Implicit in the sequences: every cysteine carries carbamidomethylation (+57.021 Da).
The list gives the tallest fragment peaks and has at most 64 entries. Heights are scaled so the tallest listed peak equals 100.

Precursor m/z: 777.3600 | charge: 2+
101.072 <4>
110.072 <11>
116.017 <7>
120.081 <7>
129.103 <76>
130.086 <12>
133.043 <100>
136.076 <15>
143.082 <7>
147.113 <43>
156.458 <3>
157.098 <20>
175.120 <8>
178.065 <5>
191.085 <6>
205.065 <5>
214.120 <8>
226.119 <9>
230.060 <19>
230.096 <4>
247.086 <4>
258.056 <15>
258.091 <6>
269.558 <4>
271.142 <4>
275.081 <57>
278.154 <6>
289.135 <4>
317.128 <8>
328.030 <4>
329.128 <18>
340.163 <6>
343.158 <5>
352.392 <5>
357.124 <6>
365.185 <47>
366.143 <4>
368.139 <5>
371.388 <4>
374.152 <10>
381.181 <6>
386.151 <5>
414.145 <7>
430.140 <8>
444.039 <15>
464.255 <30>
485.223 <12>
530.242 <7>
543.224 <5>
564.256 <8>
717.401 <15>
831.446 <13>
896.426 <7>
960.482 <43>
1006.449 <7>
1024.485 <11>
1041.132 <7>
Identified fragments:
129.103,a2
130.086,y1-NH3
133.043,imm(C(cam))
147.113,y1
157.098,b2
278.154,y2
289.135,a3
317.128,b3
365.185,y3
374.152,int VCN
414.145,b4-NH3
464.255,y4
530.242,b5
717.401,y7-CH4SO
831.446,y8-CH4SO
960.482,y9-CH4SO
1024.485,y9
Peptide call: GVCNVENGM(ox)LVSMK (near certain, 99%)
Mods: oxidation on M9; Elemental formula: C62H108N18O22S3; Theoretical neutral mass: 1552.7048 Da; Matched intensity: 57%; Bonds covered: 7 of 13; Neutral mass: 1552.705 Da; Stretches of unproven order: G1-V2, N4-V5, E6-L10

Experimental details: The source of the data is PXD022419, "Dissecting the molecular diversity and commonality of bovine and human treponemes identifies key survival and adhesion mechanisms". Recorded for this sample: material: cell pellet. The proteins had been digested by trypsin. Spectra were acquired on Q Exactive.